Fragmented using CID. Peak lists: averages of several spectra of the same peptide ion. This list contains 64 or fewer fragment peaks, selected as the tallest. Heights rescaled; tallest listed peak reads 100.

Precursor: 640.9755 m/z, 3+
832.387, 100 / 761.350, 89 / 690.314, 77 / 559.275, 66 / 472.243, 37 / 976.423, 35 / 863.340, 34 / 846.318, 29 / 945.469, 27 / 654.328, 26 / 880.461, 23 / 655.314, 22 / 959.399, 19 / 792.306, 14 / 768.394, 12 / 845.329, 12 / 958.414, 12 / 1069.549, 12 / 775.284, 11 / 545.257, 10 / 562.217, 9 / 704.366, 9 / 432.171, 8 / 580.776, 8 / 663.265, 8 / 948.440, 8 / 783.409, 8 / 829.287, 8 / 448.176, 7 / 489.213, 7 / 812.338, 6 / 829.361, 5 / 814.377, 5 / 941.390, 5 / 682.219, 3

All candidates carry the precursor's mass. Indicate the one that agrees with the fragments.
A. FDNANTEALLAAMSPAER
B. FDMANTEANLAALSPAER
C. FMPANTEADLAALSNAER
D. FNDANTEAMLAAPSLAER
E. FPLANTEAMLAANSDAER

A, sequence FDNANTEALLAAMSPAER. Count of matched b and y ions: 12 for A, 2 for B, 0 for C, 5 for D and 0 for E.

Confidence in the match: almost certain, 99%
Peak identities: b4 (448.176); y4 (472.243); y5 (559.275); b5 (562.217); b6 (663.265); y6 (690.314); y7 (761.350); b7-NH3 (775.284); b7 (792.306); y8-H2O (814.377); y8 (832.387); b8-H2O (845.329); b8-NH3 (846.318); b8 (863.340); y9 (945.469); a9 (948.440); b9-H2O (958.414); b9-NH3 (959.399); b9 (976.423)